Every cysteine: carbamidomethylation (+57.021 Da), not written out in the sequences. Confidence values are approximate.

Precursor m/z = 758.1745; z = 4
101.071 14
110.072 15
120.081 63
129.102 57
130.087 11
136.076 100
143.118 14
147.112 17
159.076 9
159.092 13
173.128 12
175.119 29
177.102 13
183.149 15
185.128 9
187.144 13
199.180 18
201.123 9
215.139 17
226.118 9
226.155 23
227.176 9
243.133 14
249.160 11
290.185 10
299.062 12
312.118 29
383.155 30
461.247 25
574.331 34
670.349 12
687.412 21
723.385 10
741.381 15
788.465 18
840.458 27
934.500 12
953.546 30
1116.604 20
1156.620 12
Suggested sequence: GLVREDAVLYLLEIPKGEM[+15.9949]VTILAQSR
Assignment confidence: high, 90%
Modified residues: oxidation on M19
Elemental formula: C135H229N35O41S
Theoretical neutral mass: 3028.6631 Da
Mass error: +1.9 ppm
Cleavages seen: 11 of 26
Species: Homo sapiens
Measured neutral mass: 3028.669 Da
Stretches of unproven order: G1-D6, L11-I14, P15-V20, A24-S26
Assignments:
* 175.119 = y1 +R
* 461.247 = y4 +AQS
* 574.331 = y5 +L
* 687.412 = y6 +I
* 788.465 = y7 +T
* 723.385 = y13 2+
* 670.349 = b6
* 741.381 = b7 +A
* 840.458 = b8 +V
* 953.546 = b9 +L
* 1116.604 = b10 +Y
* 143.118 = a2
* 173.128 = int(VT-CO)
* 185.128 = int(LA)
* 187.144 = int(TI-CO)
* 199.180 = int(LL-CO)
* 201.123 = int(VT)
* 215.139 = int(TI)
* 226.155 = int(PK)
* 227.176 = int(LL)
* 243.133 = int(LE)
* 101.071 = immonium Q
* 136.076 = immonium Y

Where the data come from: The sample under study is from Homo sapiens. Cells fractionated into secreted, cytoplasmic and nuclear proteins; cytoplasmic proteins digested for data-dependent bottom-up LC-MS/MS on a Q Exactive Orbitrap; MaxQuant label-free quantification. Sample details: strain: HUVEC (primary human umbilical vein endothelial cells); material: endothelial cells; extract: cytoplasmic protein fraction; treatment: untreated control; method: Q Exactive, data-dependent acquisition, label-free. Proteolysis: trypsin. The fragmentation method was HCD.